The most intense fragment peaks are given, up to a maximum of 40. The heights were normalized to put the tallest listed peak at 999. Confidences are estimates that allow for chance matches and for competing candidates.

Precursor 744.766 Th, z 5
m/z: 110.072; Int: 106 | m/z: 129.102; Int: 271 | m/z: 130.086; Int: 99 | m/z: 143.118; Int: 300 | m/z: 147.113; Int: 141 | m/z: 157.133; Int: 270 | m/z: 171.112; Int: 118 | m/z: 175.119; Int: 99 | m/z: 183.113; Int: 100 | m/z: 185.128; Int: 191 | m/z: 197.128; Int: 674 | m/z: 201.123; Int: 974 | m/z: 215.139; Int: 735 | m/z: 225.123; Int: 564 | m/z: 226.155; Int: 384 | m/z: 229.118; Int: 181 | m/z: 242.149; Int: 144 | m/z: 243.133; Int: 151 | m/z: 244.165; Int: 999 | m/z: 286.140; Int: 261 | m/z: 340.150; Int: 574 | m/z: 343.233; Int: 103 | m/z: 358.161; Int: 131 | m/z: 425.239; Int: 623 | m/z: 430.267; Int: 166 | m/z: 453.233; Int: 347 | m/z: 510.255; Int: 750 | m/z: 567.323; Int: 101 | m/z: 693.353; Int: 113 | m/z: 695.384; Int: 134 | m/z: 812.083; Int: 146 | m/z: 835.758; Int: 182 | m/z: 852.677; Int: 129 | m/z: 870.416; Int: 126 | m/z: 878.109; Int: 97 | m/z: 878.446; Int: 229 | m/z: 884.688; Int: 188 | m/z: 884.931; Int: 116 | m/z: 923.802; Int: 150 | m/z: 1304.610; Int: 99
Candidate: LAGATYMEIHQAGGGIHFTVERTRQ[Deamidated]ATEEELFR
Estimated probability: 20%
Other possibilities: LAGATYMEIHQ[Deamidated]AGGGIHFTVERTRQATEEELFR (confidence 20%); LAGATYMEIHQAGGGIHFTVERTRQATEEELFR picked at isotope +1 (confidence 15%); something unlisted (confidence 45%)
Annotation, taking the likeliest candidate:
* 175.119 = y1 +R
* 693.353 = y5
* 812.083 = y21+++
* 835.758 = y22+++ +A
* 878.446 = y23+++ +Q
* 185.128 = b2 +LA
* 242.149 = b3 +G
* 157.133 = a2
* 110.072 = imm(H)

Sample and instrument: The analysed material came from Homo sapiens. Peptides were generated by digestion with trypsin. The technique used to fragment the peptides was HCD.